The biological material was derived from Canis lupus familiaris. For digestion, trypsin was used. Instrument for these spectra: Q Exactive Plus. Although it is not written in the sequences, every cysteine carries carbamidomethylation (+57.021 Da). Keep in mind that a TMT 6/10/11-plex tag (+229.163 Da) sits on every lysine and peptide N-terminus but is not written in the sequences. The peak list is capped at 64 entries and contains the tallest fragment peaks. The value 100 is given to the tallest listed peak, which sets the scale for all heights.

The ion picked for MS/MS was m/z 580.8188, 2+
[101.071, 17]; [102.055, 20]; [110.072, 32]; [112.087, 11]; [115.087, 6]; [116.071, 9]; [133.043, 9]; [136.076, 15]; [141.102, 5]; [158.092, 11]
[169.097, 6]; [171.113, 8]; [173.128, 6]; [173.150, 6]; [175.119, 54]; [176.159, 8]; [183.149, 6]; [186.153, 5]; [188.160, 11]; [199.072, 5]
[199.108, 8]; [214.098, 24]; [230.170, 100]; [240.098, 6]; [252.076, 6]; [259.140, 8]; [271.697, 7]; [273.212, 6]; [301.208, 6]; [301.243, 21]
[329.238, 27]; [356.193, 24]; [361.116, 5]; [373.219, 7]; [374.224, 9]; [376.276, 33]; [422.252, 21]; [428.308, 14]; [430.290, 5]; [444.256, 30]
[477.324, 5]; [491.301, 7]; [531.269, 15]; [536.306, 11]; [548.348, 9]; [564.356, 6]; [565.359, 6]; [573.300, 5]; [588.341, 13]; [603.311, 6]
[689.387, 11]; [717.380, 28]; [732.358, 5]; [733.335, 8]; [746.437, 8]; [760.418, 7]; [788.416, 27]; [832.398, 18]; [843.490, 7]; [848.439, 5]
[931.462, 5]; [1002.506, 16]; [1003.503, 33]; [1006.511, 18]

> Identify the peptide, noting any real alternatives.
VVCEAPTR
Match confidence: very strong
Alternatives: none found

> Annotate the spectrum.
175.119  y1
373.219  y3
444.256  y4
573.300  y5
733.335  y6
832.398  y7
329.238  b1
428.308  b2
588.341  b3
717.380  b4
788.416  b5
158.092  y1-NH3
259.140  y2-NH3
356.193  y3-NH3
301.243  a1
689.387  a4
760.418  a5
361.116  int(CEA)
102.055  imm. E
112.087  imm. R-NH3
133.043  imm. C(cam)
230.170  cleaved tag

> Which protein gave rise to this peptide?
SLIT and NTRK like family member 1 (SLITRK1, A0A8C0M9R8), residues 239 to 246; it is shared, with other genes numbering 1.

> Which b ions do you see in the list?
b1, b2, b3, b4 and b5.

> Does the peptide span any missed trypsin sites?
None present.

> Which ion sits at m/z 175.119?
The m/z 175.119 peak is y1, meaning the last residue (R), charge 1+.